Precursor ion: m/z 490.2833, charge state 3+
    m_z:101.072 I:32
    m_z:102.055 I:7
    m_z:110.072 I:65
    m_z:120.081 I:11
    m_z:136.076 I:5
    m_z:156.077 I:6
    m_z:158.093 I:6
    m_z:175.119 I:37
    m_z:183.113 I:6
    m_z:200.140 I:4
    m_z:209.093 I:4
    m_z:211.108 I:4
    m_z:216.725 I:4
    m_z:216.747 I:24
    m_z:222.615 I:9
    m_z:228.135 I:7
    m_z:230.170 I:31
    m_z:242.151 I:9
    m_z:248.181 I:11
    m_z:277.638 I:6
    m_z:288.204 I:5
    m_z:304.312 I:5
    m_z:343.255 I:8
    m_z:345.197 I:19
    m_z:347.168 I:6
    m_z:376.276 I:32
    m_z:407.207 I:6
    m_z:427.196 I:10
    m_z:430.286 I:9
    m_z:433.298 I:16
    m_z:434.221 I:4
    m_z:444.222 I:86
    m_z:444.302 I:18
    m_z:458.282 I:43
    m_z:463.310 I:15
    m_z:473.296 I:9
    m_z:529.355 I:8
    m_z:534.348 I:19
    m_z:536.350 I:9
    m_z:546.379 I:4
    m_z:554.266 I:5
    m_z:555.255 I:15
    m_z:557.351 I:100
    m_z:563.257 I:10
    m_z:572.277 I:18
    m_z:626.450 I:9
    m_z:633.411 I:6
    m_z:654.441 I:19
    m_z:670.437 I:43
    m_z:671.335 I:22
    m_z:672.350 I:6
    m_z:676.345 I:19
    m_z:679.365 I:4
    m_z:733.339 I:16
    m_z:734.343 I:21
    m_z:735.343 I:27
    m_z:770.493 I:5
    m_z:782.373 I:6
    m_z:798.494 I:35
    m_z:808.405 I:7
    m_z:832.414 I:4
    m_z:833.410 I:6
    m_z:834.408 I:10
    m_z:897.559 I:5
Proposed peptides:
#1 [+229.1629]-DLVLQVQPGDR - 99%
Precursor mass error: +2.2 ppm
Bonds covered: 9 of 10
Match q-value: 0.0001
Neutral mass: 1467.828 Da
Order taken from the database: G9-D10
Explained peaks: 101.072 imm Q, 158.093 y1-NH3, 175.119 y1, 200.140 int. QV-CO, 222.615 y4++, 228.135 int. QV, 230.170 cleaved tag, 242.151 int. LQ, 277.638 y5-H2O++, 345.197 b1, 347.168 y3, 427.196 y4-NH3, 430.286 a2, 444.222 y4, 458.282 b2, 529.355 a3, 554.266 y5-H2O, 555.255 y5-NH3, 557.351 b3, 572.277 y5, 670.437 b4, 770.493 a5, 782.373 y7-NH3, 798.494 b5, 897.559 b6

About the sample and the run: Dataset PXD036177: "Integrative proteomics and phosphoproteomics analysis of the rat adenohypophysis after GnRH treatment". Biological source: Rattus norvegicus. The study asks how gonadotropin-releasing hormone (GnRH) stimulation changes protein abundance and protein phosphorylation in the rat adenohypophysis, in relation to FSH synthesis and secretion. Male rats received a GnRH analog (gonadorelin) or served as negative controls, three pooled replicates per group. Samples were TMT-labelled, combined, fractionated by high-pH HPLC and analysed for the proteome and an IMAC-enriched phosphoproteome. Sample details: material: adenohypophysis; multiplexed conditions: negative control and GnRH (gonadorelin) treated. The peptides come from proteins digested with trypsin. Instrument: Q Exactive HF, HCD.